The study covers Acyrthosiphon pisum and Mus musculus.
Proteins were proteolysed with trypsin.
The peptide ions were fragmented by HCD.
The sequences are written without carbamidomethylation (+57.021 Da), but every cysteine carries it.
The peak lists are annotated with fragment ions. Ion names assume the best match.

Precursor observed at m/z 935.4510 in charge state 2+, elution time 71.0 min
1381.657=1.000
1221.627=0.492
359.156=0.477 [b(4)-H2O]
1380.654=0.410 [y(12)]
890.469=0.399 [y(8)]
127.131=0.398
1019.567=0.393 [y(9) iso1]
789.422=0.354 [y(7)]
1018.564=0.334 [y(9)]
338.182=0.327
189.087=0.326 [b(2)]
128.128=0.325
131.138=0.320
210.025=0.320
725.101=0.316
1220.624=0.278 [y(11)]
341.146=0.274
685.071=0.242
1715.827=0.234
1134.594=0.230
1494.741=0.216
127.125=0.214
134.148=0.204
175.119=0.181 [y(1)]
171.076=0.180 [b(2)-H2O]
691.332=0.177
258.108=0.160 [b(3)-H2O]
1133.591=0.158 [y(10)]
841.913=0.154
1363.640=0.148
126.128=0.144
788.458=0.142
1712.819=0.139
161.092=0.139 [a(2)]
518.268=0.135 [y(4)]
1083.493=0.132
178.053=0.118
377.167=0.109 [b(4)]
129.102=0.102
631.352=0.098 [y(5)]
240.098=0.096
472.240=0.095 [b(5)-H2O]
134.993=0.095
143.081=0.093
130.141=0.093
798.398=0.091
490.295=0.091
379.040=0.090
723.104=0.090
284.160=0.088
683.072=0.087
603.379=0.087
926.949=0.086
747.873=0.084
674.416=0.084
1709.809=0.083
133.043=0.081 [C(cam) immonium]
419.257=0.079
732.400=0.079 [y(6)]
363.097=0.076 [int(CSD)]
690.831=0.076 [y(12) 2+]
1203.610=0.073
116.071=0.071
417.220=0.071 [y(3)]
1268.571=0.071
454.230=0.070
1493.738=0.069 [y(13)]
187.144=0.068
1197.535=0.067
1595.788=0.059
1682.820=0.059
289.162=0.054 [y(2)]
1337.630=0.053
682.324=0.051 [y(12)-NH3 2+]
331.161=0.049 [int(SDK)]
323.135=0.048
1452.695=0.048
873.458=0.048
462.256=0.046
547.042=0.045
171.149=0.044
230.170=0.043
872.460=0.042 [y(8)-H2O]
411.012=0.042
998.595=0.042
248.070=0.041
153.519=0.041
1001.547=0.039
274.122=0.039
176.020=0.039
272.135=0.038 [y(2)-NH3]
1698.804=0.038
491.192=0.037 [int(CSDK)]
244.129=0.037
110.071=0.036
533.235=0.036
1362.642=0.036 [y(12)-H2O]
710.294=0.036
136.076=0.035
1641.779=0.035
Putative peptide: STSTICSDKTGTLTQNR [0.99]
Modifications: only the fixed ones
Molecular formula: C73H128N24O31S
Share of listed intensity explained: 35%
Neutral mass: 1868.887 Da
Order not fixed by the main ion series: S1-T2, S3-T4